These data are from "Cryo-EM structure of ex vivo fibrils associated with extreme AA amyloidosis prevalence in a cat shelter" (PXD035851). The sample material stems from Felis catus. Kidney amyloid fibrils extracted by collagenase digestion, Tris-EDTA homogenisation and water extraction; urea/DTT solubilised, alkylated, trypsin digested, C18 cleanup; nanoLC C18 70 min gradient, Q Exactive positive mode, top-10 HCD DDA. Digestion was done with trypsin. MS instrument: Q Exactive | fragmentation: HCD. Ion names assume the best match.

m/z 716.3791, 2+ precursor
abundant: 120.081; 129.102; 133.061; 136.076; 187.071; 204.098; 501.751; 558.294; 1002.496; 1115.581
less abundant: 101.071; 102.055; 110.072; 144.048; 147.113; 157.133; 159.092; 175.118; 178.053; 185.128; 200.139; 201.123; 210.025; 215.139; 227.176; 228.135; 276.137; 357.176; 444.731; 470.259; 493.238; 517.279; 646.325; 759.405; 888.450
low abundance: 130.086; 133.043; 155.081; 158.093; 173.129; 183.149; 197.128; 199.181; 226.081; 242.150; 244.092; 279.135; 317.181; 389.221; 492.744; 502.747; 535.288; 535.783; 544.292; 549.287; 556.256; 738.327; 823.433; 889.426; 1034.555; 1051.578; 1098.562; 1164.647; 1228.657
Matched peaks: immonium Q = 101.071, immonium E = 102.055, y1 = 133.061, int(IA-28) = 157.133, int(IA) = 185.128, y2-17 = 187.071, int(LI-28) = 199.181, int(NL-28) = 200.139, y2 = 204.098, int(EN-18) = 226.081, int(LI) = 227.176, int(NL) = 228.135, int(LQ) = 242.150, int(EN) = 244.092, b2 = 276.137, y3 = 317.181, int(LEN) = 357.176, b3 = 389.221, b7^2+ = 444.731, int(LENL) = 470.259, b8-18^2+ = 492.744, b8-17^2+ = 493.238, b8^2+ = 501.751, b4 = 517.279, b9-18^2+ = 549.287, b9^2+ = 558.294, b5 = 646.325, b6 = 759.405, b7 = 888.450, b8 = 1002.496, b9-64 = 1051.578, b9-17 = 1098.562, b9 = 1115.581, b10 = 1228.657
Sequences that fit:
1. M(ox)KLQELENLIAN	99%
Modifications: oxidation on M1
Elemental formula: C61H106N16O21S
Theoretical neutral mass: 1430.7439 Da
Precursor error: -0.2 ppm
From protein: Laminin subunit gamma 1 (LAMC1, A0ABI7WDT1)
Residues: 1013-1024
Protein's organism: Felis catus
Observed mass: 1430.744 Da
Peptide ends: one end was not made by the enzyme
Order not shown by the fragments: M1-K2